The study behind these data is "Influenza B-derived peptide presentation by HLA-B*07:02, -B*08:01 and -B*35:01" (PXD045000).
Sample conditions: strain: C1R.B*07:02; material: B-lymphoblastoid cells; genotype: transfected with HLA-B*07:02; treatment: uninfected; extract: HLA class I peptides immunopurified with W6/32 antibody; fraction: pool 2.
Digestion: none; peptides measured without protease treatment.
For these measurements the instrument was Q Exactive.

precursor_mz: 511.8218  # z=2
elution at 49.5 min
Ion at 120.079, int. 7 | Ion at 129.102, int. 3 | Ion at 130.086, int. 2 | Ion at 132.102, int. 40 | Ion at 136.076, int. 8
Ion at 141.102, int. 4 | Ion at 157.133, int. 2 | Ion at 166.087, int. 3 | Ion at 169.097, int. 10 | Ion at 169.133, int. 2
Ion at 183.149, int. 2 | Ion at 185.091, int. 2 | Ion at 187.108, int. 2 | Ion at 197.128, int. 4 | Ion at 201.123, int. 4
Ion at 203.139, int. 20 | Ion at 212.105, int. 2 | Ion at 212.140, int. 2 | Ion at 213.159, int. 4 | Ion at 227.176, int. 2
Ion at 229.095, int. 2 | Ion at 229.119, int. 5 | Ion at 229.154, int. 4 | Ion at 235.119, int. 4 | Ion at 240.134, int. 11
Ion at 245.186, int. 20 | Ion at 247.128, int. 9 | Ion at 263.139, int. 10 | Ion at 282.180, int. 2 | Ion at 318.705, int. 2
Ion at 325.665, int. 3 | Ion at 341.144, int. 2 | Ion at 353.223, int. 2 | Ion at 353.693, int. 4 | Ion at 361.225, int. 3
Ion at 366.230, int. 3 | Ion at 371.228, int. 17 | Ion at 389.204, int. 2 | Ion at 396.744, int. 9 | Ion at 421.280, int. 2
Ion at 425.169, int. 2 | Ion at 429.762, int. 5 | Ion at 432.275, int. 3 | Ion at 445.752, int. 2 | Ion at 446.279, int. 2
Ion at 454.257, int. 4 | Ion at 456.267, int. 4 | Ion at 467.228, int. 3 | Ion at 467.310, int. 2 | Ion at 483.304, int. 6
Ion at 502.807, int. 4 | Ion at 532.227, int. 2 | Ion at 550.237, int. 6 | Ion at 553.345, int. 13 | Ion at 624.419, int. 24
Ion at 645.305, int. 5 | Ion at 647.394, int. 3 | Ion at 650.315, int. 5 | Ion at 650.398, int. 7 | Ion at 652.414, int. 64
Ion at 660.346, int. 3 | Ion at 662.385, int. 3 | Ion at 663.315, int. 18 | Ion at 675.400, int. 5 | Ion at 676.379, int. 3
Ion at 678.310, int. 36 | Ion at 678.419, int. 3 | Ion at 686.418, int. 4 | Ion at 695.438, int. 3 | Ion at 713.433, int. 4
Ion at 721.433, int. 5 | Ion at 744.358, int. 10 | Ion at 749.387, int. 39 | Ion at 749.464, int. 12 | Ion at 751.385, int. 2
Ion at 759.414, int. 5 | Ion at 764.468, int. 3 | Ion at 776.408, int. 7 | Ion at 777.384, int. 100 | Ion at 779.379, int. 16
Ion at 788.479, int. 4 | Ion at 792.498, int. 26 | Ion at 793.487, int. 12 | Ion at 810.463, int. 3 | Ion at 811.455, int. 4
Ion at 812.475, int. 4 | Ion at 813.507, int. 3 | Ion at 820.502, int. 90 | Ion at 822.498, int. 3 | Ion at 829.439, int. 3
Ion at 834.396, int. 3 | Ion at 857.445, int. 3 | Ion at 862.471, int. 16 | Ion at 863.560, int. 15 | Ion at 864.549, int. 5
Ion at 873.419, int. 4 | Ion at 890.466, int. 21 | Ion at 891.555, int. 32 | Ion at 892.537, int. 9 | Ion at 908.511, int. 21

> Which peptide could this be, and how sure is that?
VPRLSVPAAL - 0.99

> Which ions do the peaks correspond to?
132.10 = y1, 169.13 = a2, 197.13 = b2, 203.14 = y2, 240.13 = internal PAA, 366.23 = b7-18(2+), 371.23 = y4, 553.35 = b5, 624.42 = a6, 650.40 = internal PRLSVP, 652.41 = b6, 749.46 = b7, 820.50 = b8

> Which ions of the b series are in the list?
b2, b5, b6, b7 and b8.

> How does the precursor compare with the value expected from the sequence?
The calculated m/z comes out at 511.8215, for an error of +0.6 ppm.

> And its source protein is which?
Catechol O-methyltransferase domain-containing protein 1 (COMTD1, Q86VU5), residues 5 to 14.